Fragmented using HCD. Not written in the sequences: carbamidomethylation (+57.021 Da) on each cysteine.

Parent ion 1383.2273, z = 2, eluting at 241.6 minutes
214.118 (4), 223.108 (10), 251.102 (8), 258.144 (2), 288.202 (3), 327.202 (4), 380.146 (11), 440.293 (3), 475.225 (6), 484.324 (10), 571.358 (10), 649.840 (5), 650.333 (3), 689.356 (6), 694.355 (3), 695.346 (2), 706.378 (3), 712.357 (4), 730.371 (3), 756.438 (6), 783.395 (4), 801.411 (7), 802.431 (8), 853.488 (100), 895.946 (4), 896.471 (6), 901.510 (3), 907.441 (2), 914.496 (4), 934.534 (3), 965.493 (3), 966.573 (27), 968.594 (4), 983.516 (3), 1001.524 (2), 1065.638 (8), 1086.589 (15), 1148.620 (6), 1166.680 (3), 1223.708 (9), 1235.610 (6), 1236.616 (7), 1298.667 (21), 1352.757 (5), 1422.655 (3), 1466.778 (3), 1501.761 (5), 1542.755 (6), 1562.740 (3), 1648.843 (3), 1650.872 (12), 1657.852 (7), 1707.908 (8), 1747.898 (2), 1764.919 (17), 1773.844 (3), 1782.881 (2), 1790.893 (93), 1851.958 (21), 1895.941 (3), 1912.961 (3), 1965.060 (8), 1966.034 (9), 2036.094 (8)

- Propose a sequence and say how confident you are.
  SAVQSGSLALSGGPSNEGTVLPGQSPVLR
Assignment confidence: firm

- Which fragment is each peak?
  b3: 258.144
y2: 288.202
y4: 484.324
y5: 571.358
b8-H2O: 712.357
b8: 730.371
y7: 756.438
b9-H2O: 783.395
b9: 801.411
y8: 853.488
b10-H2O: 896.471
b10: 914.496
y9: 966.573
b11-H2O: 983.516
b11: 1001.524
y10: 1065.638
y11: 1166.680
y12: 1223.708
y13: 1352.757
y14: 1466.778
b17: 1542.755
y16: 1650.872
y17: 1707.908
y18-NH3: 1747.898
y18: 1764.919
b20-NH3: 1782.881
y19: 1851.958
b21-NH3: 1895.941
b21: 1912.961
y20: 1965.060
y21: 2036.094

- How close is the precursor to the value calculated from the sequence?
  Since the calculated m/z is 1383.2250, the error works out to +1.6 ppm.